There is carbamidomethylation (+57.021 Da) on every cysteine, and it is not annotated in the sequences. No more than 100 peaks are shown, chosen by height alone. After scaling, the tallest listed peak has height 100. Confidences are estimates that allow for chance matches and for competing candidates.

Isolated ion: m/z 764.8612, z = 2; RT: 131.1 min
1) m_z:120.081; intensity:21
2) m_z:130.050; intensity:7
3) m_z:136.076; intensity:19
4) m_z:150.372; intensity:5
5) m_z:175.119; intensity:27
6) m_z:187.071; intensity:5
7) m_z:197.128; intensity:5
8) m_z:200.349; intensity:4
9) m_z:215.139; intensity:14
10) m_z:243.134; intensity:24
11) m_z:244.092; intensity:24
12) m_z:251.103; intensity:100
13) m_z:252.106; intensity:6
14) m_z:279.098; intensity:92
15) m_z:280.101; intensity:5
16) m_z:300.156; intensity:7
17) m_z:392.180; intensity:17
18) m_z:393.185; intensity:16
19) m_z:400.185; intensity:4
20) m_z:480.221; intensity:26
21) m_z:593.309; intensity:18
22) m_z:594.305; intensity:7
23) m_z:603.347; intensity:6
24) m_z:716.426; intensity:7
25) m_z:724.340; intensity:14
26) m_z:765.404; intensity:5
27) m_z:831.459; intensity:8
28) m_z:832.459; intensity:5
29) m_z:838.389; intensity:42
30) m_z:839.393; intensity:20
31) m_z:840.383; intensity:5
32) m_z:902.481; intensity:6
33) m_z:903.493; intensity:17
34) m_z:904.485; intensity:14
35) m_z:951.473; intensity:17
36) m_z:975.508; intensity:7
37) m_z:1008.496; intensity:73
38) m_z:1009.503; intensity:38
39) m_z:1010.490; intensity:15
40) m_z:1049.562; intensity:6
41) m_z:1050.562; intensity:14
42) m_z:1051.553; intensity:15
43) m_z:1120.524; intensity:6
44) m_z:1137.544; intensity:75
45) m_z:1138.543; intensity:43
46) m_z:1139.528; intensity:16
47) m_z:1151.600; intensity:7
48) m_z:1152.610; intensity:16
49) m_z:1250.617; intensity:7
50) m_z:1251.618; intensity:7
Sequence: DYIEGLNMLSSMR
Conf.: very high
Elemental formula: C64H105N17O22S2
Monoisotopic mass: 1527.7062 Da
Error: +1.1 ppm
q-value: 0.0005
Observed mass: 1527.708 Da
Stretches of unproven order: D1-Y2, S10-M12
Interpreted peaks: 136.076: immonium Y; 175.119: y1; 187.071: int(EG); 215.139: int(IE-CO); 243.134: int(IE); 251.103: a2; 252.106: a2 isotope; 279.098: b2; 280.101: b2 isotope; 300.156: int(IEG); 392.180: b3; 480.221: y4; 593.309: y5; 724.340: y6; 838.389: y7; 839.393: y7 isotope; 951.473: y8; 1008.496: y9; 1009.503: y9 isotope; 1120.524: y10-NH3; 1137.544: y10; 1138.543: y10 isotope; 1250.617: y11; 1251.618: y11 isotope

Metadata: The peptides result from digestion with trypsin. Acquisition details: instrument Q Exactive HF, fragmentation HCD.